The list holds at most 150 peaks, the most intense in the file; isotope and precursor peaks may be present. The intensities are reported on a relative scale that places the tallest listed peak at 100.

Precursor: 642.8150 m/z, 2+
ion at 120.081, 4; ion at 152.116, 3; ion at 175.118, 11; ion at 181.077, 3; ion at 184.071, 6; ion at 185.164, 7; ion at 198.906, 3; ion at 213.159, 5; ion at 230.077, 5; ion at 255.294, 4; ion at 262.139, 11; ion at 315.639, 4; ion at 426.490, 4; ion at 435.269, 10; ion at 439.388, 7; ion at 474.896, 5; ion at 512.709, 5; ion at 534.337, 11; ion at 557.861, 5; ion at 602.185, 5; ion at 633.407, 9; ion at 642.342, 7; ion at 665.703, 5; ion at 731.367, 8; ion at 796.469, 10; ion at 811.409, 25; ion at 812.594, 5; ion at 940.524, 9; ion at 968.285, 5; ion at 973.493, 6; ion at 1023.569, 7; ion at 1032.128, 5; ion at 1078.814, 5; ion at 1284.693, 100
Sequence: NDDGSYVVLFR
Conf.: almost certain
Mods: none; Formula: C57H85N15O19; Calculated monoisotopic mass: 1283.6146 Da; Matched intensity: 22%; Bonds covered: 7 of 10; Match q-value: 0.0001; Observed mass: 1283.615 Da; Order taken from the database: N1-D2, G4-S5, L9-F10
Peak annotations: 120.081: imm F, 175.118: y1, 230.077: b2, 435.269: y3, 534.337: y4, 633.407: y5, 796.469: y6, 940.524: y8

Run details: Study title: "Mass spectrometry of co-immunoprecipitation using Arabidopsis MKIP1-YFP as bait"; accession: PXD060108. Biological source: Arabidopsis thaliana. The protein sample was treated with trypsin for digestion. Spectra were acquired on Q Exactive. Note that fragments of known charge are reported as if singly charged.